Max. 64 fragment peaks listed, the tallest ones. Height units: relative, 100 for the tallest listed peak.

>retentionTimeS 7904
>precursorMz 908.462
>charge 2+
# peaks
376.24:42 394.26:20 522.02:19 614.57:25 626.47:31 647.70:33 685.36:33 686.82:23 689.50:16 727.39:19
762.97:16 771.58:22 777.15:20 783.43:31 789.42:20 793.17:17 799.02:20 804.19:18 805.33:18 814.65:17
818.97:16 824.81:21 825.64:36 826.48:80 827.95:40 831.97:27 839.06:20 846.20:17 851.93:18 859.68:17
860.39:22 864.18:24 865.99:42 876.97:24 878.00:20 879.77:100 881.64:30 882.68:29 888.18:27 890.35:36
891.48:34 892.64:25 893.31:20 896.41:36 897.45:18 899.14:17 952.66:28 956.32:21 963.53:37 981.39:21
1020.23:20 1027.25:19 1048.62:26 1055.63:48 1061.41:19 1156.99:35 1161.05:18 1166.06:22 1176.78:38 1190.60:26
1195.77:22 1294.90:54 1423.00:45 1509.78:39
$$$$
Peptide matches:
1) [+229.1629]-ALVLYYNEVQSC[+57.0215]Q, probability 99%
Mods: a TMT 6/10/11-plex tag on the N-terminus and carbamidomethylation on C12; Organism: Paratrimastix pyriformis
Matched peaks:
394.26 → y3
626.47 → b4
771.58 → b5-H2O
789.42 → b5
952.66 → b6
1027.25 → y8
1048.62 → b7-H2O
1190.60 → y9
1195.77 → b8
1294.90 → b9
1423.00 → b10
1509.78 → b11

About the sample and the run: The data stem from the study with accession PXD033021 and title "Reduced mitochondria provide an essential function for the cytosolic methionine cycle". Taxonomy: Paratrimastix pyriformis. Recorded for this sample: material: cells; tmt channels: differential centrifugation subcellular fractions (LOPIT). The digesting enzyme was trypsin. Acquired on Orbitrap Fusion with CID. MS2 resolution: low (0.5 m/z tolerance).